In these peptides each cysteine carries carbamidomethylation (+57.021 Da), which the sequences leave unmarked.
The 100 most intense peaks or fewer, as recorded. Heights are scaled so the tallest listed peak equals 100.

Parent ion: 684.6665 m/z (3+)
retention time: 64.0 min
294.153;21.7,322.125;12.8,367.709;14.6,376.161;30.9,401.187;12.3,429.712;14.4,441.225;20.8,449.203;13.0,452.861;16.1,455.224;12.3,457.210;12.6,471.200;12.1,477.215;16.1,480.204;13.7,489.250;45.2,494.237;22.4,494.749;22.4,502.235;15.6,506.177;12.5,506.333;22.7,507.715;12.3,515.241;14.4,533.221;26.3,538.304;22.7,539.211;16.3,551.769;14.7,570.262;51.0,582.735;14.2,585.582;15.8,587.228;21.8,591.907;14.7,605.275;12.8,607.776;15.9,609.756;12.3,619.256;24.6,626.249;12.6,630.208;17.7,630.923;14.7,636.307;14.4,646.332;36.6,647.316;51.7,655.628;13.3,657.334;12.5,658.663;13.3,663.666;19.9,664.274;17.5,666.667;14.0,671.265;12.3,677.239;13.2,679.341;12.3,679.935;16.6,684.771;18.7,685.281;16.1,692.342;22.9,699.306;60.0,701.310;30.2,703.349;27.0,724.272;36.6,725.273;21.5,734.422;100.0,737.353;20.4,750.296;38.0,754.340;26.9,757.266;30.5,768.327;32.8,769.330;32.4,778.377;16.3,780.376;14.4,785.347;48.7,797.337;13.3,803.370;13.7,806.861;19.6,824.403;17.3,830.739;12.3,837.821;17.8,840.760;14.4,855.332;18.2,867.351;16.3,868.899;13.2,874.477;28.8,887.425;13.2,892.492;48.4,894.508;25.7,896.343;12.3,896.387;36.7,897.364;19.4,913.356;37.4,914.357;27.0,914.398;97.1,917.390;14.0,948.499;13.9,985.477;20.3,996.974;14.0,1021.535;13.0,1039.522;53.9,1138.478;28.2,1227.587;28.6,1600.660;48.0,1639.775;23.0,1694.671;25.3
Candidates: {"GHVFEESQVM[+15.9949]GTPMFIVK": 0.99}
Modifications: oxidation on M10 | Theoretical neutral mass: 2050.9856 Da | Share of listed intensity explained: 31% | Cleavages seen: 9 of 17 | Precursor neutral mass: 2050.978 Da
Explained peaks: b(3) at 294.153, y(6)(2+) at 367.709, b(4) at 441.225, internal TPMF at 477.215, internal PMFI at 489.250, y(4) at 506.333, b(5) at 570.262, b(6) at 699.306, y(6) at 734.422, b(7)-H2O at 768.327, b(7)-H2O iso1 at 769.330, y(8)-H2O at 874.477, y(8) at 892.492, b(8)-H2O at 896.387, b(8)-NH3 at 897.364, b(8) at 914.398, y(9)-H2O at 1021.535, y(9) at 1039.522

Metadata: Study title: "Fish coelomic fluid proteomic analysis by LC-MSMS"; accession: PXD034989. The enzyme used for digestion was trypsin. Mass spectrometer used: timsTOF Pro.